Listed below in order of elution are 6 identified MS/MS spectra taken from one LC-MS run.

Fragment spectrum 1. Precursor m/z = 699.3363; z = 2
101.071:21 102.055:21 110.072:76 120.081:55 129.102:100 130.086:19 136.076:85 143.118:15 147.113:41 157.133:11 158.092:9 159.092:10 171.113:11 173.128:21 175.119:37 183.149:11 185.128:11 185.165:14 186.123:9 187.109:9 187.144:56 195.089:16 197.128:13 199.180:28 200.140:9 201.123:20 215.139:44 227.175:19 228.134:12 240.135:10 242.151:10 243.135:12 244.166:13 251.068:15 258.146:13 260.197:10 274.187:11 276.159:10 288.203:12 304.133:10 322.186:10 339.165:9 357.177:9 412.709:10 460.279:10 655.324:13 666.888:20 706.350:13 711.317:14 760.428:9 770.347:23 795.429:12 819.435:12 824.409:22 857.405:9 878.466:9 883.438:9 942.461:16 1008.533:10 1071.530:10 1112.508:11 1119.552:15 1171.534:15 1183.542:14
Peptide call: TLADNLDSVM[Oxidation]FR - 90%
Identified fragments:
101.071 21 ?
102.055 21 ?
110.072 76 ?
120.081 55 imm. F
129.102 100 ?
130.086 19 ?
136.076 85 ?
143.118 15 ?
147.113 41 ?
157.133 11 ?
158.092 9 y1-NH3
159.092 10 ?
171.113 11 ?
173.128 21 ?
175.119 37 y1
183.149 11 ?
185.128 11 ?
185.165 14 ?
186.123 9 ?
187.109 9 ?
187.144 56 a2
195.089 16 ?
197.128 13 b2-H2O
199.180 28 ?
200.140 9 ?
201.123 20 ?
215.139 44 b2
227.175 19 ?
228.134 12 ?
240.135 10 ?
242.151 10 ?
243.135 12 ?
244.166 13 ?
251.068 15 ?
258.146 13 ?
260.197 10 ?
274.187 11 ?
276.159 10 ?
288.203 12 ?
304.133 10 ?
322.186 10 y2
339.165 9 ?
357.177 9 ?
412.709 10 ?
460.279 10 ?
655.324 13 y5
666.888 20 ?
706.350 13 y6-CH4SO
711.317 14 ?
760.428 9 ?
770.347 23 y6
795.429 12 ?
819.435 12 y7-CH4SO
824.409 22 ?
857.405 9 ?
878.466 9 ?
883.438 9 y7
942.461 16 ?
1008.533 10 ?
1071.530 10 ?
1112.508 11 y9
1119.552 15 ?
1171.534 15 ?
1183.542 14 y10

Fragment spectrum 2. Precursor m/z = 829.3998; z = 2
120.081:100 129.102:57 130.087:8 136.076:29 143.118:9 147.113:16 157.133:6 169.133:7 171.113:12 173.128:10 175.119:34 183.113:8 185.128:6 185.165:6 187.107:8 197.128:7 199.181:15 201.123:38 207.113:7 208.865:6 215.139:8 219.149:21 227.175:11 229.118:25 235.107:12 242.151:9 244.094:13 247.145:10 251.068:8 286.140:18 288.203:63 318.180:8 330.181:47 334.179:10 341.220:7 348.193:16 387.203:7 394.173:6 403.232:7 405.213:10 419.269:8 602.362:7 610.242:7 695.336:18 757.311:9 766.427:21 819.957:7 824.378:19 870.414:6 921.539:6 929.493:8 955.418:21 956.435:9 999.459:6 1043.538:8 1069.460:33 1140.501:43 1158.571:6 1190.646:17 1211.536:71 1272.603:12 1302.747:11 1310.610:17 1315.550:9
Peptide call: LSFVAANMEYEDIR - 99%
Identified fragments:
120.081 100 imm. F
129.102 57 ?
130.087 8 ?
136.076 29 imm. Y
143.118 9 internal VA-CO
147.113 16 ?
157.133 6 ?
169.133 7 ?
171.113 12 internal VA
173.128 10 a2
175.119 34 y1
183.113 8 b2-H2O
185.128 6 ?
185.165 6 ?
187.107 8 ?
197.128 7 ?
199.181 15 ?
201.123 38 b2
207.113 7 internal SF-CO
208.865 6 ?
215.139 8 ?
219.149 21 internal FV-CO
227.175 11 ?
229.118 25 internal DI
235.107 12 internal SF
242.151 9 internal VAA
244.094 13 ?
247.145 10 internal FV
251.068 8 ?
286.140 18 ?
288.203 63 y2
318.180 8 internal FVA
330.181 47 b3-H2O
334.179 10 internal SFV
341.220 7 ?
348.193 16 b3
387.203 7 ?
394.173 6 ?
403.232 7 y3
405.213 10 internal SFVA
419.269 8 ?
602.362 7 ?
610.242 7 ?
695.336 18 y5
757.311 9 ?
766.427 21 ?
819.957 7 ?
824.378 19 y6
870.414 6 ?
921.539 6 ?
929.493 8 ?
955.418 21 y7
956.435 9 ?
999.459 6 ?
1043.538 8 ?
1069.460 33 y8
1140.501 43 y9
1158.571 6 ?
1190.646 17 ?
1211.536 71 y10
1272.603 12 ?
1302.747 11 ?
1310.610 17 y11
1315.550 9 ?

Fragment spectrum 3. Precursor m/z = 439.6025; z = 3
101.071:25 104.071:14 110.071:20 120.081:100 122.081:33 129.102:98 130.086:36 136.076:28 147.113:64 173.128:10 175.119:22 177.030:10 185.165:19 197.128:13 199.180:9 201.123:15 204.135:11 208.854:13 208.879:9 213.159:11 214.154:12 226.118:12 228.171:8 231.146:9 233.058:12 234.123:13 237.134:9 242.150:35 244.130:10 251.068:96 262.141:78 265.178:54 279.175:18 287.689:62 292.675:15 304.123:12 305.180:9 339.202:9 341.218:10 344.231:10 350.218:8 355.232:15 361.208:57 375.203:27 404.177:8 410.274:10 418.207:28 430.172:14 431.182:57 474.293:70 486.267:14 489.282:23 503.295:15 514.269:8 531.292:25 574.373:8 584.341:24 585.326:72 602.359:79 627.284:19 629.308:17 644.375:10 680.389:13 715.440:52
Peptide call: VKNFLLQLVDK - 99%
Identified fragments:
101.071 25 imm. Q
104.071 14 ?
110.071 20 ?
120.081 100 imm. F
122.081 33 ?
129.102 98 y1-H2O
130.086 36 y1-NH3
136.076 28 ?
147.113 64 y1
173.128 10 ?
175.119 22 ?
177.030 10 ?
185.165 19 ?
197.128 13 ?
199.180 9 ?
201.123 15 ?
204.135 11 ?
208.854 13 ?
208.879 9 ?
213.159 11 ?
214.154 12 ?
226.118 12 ?
228.171 8 b2
231.146 9 ?
233.058 12 ?
234.123 13 ?
237.134 9 ?
242.150 35 ?
244.130 10 y2-H2O
251.068 96 ?
262.141 78 y2
265.178 54 ?
279.175 18 ?
287.689 62 ?
292.675 15 y5-H2O 2+
304.123 12 ?
305.180 9 ?
339.202 9 ?
341.218 10 internal QLV
344.231 10 ?
350.218 8 ?
355.232 15 internal LLQ
361.208 57 y3
375.203 27 internal NFL
404.177 8 ?
410.274 10 ?
418.207 28 ?
430.172 14 ?
431.182 57 ?
474.293 70 y4
486.267 14 ?
489.282 23 b4
503.295 15 internal KNFL
514.269 8 ?
531.292 25 ?
574.373 8 a5
584.341 24 y5-H2O
585.326 72 y5-NH3
602.359 79 b5
627.284 19 ?
629.308 17 ?
644.375 10 ?
680.389 13 ?
715.440 52 b6

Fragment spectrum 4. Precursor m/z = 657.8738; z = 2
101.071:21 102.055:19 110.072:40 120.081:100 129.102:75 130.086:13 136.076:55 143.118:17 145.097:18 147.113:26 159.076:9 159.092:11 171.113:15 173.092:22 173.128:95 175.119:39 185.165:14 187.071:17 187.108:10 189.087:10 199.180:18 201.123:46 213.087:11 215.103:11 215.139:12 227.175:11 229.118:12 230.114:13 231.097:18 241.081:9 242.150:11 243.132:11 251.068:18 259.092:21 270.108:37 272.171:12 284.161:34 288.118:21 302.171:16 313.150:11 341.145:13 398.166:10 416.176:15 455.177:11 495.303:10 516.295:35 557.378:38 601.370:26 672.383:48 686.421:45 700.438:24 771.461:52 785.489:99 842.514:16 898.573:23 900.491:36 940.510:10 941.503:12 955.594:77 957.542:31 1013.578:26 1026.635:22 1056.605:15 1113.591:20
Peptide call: STILEVGVPFPR - 99%
Identified fragments:
101.071 21 ?
102.055 19 imm. E
110.072 40 ?
120.081 100 imm. F
129.102 75 ?
130.086 13 ?
136.076 55 ?
143.118 17 ?
145.097 18 ?
147.113 26 ?
159.076 9 ?
159.092 11 ?
171.113 15 ?
173.092 22 ?
173.128 95 ?
175.119 39 y1
185.165 14 ?
187.071 17 ?
187.108 10 ?
189.087 10 b2
199.180 18 ?
201.123 46 ?
213.087 11 ?
215.103 11 ?
215.139 12 ?
227.175 11 ?
229.118 12 ?
230.114 13 ?
231.097 18 ?
241.081 9 ?
242.150 11 ?
243.132 11 ?
251.068 18 ?
259.092 21 ?
270.108 37 ?
272.171 12 y2
284.161 34 b3-H2O
288.118 21 ?
302.171 16 b3
313.150 11 ?
341.145 13 ?
398.166 10 ?
416.176 15 ?
455.177 11 ?
495.303 10 ?
516.295 35 y4
557.378 38 ?
601.370 26 ?
672.383 48 y6
686.421 45 ?
700.438 24 ?
771.461 52 ?
785.489 99 ?
842.514 16 ?
898.573 23 ?
900.491 36 y8
940.510 10 ?
941.503 12 ?
955.594 77 ?
957.542 31 ?
1013.578 26 y9
1026.635 22 ?
1056.605 15 ?
1113.591 20 ?
Likely also present: ADTAGIVEGLLVR (2+), giving b2 187.071, b3 288.118, b5 416.176, y5 557.378, y6 686.421, y7 785.489, y8 898.573, y9 955.594, y10 1026.635

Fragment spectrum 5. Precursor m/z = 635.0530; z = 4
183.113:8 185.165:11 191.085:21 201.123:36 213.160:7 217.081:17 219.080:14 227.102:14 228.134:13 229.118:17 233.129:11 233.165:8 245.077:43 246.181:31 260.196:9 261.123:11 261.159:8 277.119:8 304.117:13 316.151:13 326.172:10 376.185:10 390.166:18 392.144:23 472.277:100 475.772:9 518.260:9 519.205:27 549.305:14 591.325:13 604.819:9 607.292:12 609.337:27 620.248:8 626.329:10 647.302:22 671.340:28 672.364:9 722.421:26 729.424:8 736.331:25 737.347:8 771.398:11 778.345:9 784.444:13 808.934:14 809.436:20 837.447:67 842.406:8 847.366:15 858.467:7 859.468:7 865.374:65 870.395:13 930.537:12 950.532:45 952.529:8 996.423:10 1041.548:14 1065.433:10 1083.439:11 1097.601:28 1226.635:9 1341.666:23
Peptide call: SMKPYEEMSIDEFLDLHPEVK - 99%
Identified fragments:
183.113 8 internal SI-H2O
185.165 11 ?
191.085 21 a2
201.123 36 internal SI
213.160 7 ?
217.081 17 internal DE-CO
219.080 14 b2
227.102 14 internal PE
228.134 13 ?
229.118 17 internal ID
233.129 11 internal PY-CO
233.165 8 internal FL-CO
245.077 43 internal DE
246.181 31 y2
260.196 9 ?
261.123 11 internal PY
261.159 8 internal FL
277.119 8 internal EF
304.117 13 ?
316.151 13 internal SID
326.172 10 internal PEV
376.185 10 internal FLD
390.166 18 internal PYE
392.144 23 internal DEF
472.277 100 y4
475.772 9 y8 2+
518.260 9 internal KPYE
519.205 27 ?
549.305 14 y9 2+
591.325 13 y5-H2O
604.819 9 y10-H2O 2+
607.292 12 b5
609.337 27 y5
620.248 8 ?
626.329 10 ?
647.302 22 ?
671.340 28 y11 2+
672.364 9 ?
722.421 26 y6
729.424 8 ?
736.331 25 b6
737.347 8 ?
771.398 11 y13 2+
778.345 9 ?
784.444 13 ?
808.934 14 ?
809.436 20 ?
837.447 67 y7
842.406 8 ?
847.366 15 b7-H2O
858.467 7 ?
859.468 7 ?
865.374 65 b7
870.395 13 ?
930.537 12 ?
950.532 45 y8
952.529 8 ?
996.423 10 b8
1041.548 14 ?
1065.433 10 b9-H2O
1083.439 11 b9
1097.601 28 y9
1226.635 9 y10
1341.666 23 y11

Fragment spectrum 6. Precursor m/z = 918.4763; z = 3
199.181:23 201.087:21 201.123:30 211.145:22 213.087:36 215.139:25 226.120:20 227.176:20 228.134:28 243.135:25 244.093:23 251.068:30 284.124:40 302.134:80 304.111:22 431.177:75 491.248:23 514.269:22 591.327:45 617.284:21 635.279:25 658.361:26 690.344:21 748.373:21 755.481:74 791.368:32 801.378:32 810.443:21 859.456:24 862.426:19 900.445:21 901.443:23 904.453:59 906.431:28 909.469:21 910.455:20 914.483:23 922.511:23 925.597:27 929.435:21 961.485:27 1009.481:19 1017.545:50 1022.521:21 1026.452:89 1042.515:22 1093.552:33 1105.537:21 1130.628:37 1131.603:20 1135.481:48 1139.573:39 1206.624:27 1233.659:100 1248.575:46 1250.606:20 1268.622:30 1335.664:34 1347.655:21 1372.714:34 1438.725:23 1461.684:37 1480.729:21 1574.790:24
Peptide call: RADGLDYILLNAGLELPQFNYTEK - 90%
Identified fragments:
199.181 23 ?
201.087 21 ?
201.123 30 ?
211.145 22 ?
213.087 36 ?
215.139 25 ?
226.120 20 ?
227.176 20 ?
228.134 28 ?
243.135 25 ?
244.093 23 internal ADG
251.068 30 ?
284.124 40 ?
302.134 80 ?
304.111 22 ?
431.177 75 ?
491.248 23 ?
514.269 22 ?
591.327 45 ?
617.284 21 ?
635.279 25 ?
658.361 26 b12 2+
690.344 21 ?
748.373 21 ?
755.481 74 ?
791.368 32 b7
801.378 32 y6
810.443 21 ?
859.456 24 ?
862.426 19 ?
900.445 21 ?
901.443 23 ?
904.453 59 b8
906.431 28 ?
909.469 21 ?
910.455 20 ?
914.483 23 ?
922.511 23 ?
925.597 27 ?
929.435 21 y7
961.485 27 ?
1009.481 19 ?
1017.545 50 b9
1022.521 21 ?
1026.452 89 ?
1042.515 22 ?
1093.552 33 ?
1105.537 21 ?
1130.628 37 b10
1131.603 20 ?
1135.481 48 ?
1139.573 39 y9
1206.624 27 ?
1233.659 100 ?
1248.575 46 ?
1250.606 20 y10-H2O
1268.622 30 y10
1335.664 34 ?
1347.655 21 ?
1372.714 34 b13
1438.725 23 y12
1461.684 37 ?
1480.729 21 ?
1574.790 24 ?

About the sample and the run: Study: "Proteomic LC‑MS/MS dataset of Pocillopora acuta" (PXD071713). This one is from Pocillopora acuta. Recorded for this sample: material: whole larvae (pool of 10); time: stage 4 settler. The protease used was trypsin. The mass spectrometer used was Q Exactive HF, with HCD as the fragmentation method.